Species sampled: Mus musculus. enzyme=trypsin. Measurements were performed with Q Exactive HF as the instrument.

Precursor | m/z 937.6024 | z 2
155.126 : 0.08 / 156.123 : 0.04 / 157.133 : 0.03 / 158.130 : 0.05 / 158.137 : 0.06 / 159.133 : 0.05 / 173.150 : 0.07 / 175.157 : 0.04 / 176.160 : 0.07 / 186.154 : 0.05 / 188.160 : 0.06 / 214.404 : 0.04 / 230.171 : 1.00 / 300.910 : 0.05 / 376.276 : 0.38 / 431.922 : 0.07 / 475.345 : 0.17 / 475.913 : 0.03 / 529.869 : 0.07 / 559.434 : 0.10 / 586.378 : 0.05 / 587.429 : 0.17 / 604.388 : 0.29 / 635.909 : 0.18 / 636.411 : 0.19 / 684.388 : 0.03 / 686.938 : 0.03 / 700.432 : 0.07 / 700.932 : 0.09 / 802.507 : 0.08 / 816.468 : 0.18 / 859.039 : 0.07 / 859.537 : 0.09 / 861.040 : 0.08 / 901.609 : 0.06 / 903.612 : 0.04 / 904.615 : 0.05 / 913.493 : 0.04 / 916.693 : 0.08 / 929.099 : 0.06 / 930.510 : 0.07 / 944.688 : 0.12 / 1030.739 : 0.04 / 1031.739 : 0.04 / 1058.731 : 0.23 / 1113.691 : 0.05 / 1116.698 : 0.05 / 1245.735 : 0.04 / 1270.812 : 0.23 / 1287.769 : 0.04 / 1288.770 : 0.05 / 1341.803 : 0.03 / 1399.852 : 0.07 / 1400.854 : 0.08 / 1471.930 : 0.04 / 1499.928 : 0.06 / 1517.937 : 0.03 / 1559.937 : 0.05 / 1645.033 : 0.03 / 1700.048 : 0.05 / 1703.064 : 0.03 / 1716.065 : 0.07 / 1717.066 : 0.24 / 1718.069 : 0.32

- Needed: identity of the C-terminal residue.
  Residue: lysine (K).

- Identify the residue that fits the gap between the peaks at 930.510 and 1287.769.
  Between the peaks lies a gap of 357.259, matching lysine (K) with a TMT 6/10/11-plex tag, for which the residue mass is 357.258.

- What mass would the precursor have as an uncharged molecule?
  1873.190 Da, the result of (m/z minus 1.00728) times 2.

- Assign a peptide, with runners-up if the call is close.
  [TMT6plex]-K[TMT6plex]K[TMT6plex]NPDEVK[TMT6plex]
P(correct): 0.99

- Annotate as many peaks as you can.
  230.171 (intact tag); 376.276 (y1); 475.345 (y2); 559.434 (a1); 586.378 (y3-18); 587.429 (b1); 604.388 (y3); 635.909 (b5(2+)); 636.411 (b5(2+) M+1); 684.388 (int K[TMT6plex]NPD); 700.432 (b6(2+)); 700.932 (b6(2+) M+1); 816.468 (y5); 913.493 (y6-17); 916.693 (a2); 930.510 (y6); 944.688 (b2); 1030.739 (a3); 1031.739 (a3 M+1); 1058.731 (b3); 1270.812 (b5); 1287.769 (y7); 1288.770 (y7 M+1); 1399.852 (b6); 1400.854 (b6 M+1)

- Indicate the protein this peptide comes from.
  Parvalbumin alpha (Pvalb, P32848), residues 38 to 45.

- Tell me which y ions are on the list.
  y1, y2, y3, y5, y6 and y7.

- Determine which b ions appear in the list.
  b1, b2, b3, b5 and b6.

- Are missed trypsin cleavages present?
  2, namely after K1 and K2.